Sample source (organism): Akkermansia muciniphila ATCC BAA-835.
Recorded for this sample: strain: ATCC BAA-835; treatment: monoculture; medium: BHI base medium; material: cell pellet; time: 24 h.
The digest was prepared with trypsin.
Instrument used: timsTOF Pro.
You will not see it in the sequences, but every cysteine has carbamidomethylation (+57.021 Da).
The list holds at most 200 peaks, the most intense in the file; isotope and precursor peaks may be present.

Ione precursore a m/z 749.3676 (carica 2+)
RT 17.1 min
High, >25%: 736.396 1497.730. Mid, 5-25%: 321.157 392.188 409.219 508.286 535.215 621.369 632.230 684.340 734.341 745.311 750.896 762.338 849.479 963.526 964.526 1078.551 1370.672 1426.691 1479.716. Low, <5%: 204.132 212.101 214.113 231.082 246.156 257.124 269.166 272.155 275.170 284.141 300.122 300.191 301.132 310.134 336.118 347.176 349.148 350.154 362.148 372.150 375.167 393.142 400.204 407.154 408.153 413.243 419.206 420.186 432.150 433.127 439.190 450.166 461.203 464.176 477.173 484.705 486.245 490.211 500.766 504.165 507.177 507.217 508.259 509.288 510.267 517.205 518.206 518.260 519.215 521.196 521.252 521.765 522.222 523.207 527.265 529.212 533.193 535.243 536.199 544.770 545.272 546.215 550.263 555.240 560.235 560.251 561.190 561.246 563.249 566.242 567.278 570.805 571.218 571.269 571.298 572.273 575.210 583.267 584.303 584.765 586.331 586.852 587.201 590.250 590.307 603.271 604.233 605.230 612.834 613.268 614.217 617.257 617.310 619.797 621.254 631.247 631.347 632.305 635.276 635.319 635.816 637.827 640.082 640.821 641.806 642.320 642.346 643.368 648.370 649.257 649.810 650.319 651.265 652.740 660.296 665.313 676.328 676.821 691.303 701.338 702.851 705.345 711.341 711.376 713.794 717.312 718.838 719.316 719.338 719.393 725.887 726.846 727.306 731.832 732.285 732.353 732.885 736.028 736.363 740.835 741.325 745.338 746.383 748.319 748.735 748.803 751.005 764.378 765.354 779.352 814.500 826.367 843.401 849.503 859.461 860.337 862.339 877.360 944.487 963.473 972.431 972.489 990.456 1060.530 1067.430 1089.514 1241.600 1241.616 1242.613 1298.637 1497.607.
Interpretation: AGAGYDNIDIVYAR
Est. probability: 99%
Competing matches: -
Modified residues: none
Precursor error: -3.5 ppm
Bonds covered: 11 of 13
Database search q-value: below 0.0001
Observed mass: 1496.721 Da
Residues whose order the peaks leave open: G2-A3, A13-R14
Peak assignments: 1497.730 precursor+, 736.396 y6+, 508.286 y4+, 849.479 y7+, 1078.551 y9+, 621.369 y5+, 409.219 y3+, 1426.691 y13+, 392.188 y3-NH3+, 762.338 b8+, 632.230 b7-NH3+, 745.311 b8-NH3+, 963.526 y8+, 535.215 b6+, 964.526 y8+ isotope, 734.341 a8+, 420.186 b5+, 877.360 b9+, 1241.616 y10+, 1298.637 y11+, 649.257 b7+, 509.288 y4+ isotope, 257.124 b4+, 1089.514 b11+, 972.431 b10-H2O+, 676.328 y12-H2O++, 631.247 b7-H2O+, 705.345 y13-NH3++, 517.205 b6-H2O+, 676.821 y12-NH3++, 246.156 y2+, 336.118 GYD internal, 640.821 y11-H2O++, 1060.530 y9-H2O+, 393.142 YDN internal, 860.337 b9-NH3+, 990.456 b10+, 507.217 a6+, 349.148 GAGY internal, 1242.613 y10+ isotope, 407.154 AGYD internal